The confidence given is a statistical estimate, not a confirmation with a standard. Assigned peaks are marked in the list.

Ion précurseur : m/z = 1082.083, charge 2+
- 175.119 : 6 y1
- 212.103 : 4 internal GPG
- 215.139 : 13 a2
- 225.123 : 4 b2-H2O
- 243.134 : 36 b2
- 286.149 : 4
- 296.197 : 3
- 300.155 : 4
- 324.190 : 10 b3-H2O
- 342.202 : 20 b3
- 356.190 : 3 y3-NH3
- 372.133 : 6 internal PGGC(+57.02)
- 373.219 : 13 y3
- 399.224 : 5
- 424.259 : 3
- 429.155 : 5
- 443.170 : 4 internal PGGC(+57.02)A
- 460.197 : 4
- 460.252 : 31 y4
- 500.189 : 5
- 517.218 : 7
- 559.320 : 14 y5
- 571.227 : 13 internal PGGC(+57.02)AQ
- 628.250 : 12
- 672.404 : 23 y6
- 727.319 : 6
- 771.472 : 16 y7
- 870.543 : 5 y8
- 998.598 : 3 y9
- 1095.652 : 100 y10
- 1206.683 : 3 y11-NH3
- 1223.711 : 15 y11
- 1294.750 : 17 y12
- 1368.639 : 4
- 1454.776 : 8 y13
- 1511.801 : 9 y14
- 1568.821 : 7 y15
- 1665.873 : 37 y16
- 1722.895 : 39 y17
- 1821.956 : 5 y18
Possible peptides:
* ELVVGPGGC(+57.02)AQPQVVIVSPTR, confident, 99%
Modifications: carbamidomethylation on C9; Molecular formula: C94H159N27O29S; Calculated mass: 2162.1518 Da; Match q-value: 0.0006; Observed mass: 2162.151 Da

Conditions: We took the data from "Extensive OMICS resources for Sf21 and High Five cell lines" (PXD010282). Organisms in this study: Spodoptera frugiperda and Trichoplusia ni. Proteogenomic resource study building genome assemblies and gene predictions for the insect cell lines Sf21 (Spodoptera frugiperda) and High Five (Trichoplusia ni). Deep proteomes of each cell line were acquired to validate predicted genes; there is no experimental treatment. The sample: strain: Sf21; material: cells; extract: tryptic peptides, high pH reversed-phase prefractionated; method: MaxQuant Andromeda peak list, HCD FTMS. Protein cleavage by trypsin. The software merged each recognised isotope cluster into one peak at charge 1.